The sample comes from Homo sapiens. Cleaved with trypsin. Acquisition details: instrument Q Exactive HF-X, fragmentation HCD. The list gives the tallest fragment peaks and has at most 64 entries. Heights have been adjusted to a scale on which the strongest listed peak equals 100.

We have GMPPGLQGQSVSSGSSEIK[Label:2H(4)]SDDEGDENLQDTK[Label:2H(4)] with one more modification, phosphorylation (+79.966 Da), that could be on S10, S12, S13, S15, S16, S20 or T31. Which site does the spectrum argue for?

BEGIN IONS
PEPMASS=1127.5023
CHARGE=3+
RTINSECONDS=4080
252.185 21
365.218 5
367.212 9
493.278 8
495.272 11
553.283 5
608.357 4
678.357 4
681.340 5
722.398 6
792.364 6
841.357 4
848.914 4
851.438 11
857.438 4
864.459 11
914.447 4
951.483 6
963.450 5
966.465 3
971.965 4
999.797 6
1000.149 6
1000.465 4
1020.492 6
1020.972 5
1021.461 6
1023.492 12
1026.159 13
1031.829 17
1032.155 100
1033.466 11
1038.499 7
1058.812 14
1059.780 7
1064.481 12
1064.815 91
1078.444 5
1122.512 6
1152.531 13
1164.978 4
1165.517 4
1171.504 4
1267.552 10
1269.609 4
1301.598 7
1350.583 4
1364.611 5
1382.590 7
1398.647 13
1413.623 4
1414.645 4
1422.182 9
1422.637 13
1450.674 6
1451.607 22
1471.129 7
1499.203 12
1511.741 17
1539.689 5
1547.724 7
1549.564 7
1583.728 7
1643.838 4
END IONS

A modification at S20 accounts for y14^2+ at 841.357 and y13 at 1549.564, whereas one at S16 does not. Agreement with y14^2+ at 841.357 and y13 at 1549.564 is found for S20 but not for S15. Ion evidence (y14^2+ at 841.357 and y13 at 1549.564) fits S20, not S13. The modification sits at S20, so the peptide is GMPPGLQGQSVSSGSSEIK[Label:2H(4)]S[Phospho]DDEGDENLQDTK[Label:2H(4)].

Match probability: 0.99
Labelled peaks:
mz,ion
1064.815,y30^3+
1451.607,y13-98
252.185,y2
1152.531,y10
1499.203,y29-98^2+
1023.492,y9
851.438,y7
495.272,y4
1267.552,y11
1422.182,y27-98^2+
367.212,y3
493.278,PPGLQ internal
1547.724,y30-98^2+
1301.598,y25-98^2+
1382.590,y12
1549.564,y13
1583.728,y14-98
722.398,y6
1450.674,y28-98^2+
1122.512,b12-17
792.364,y14-98^2+
365.218,PPGL internal
553.283,b6
681.340,b7
1539.689,y29-17^2+
1164.978,y21^2+
1350.583,y25^2+
841.357,y14^2+
608.357,y5
848.914,y15-98^2+
1000.465,y18-98^2+
966.465,y8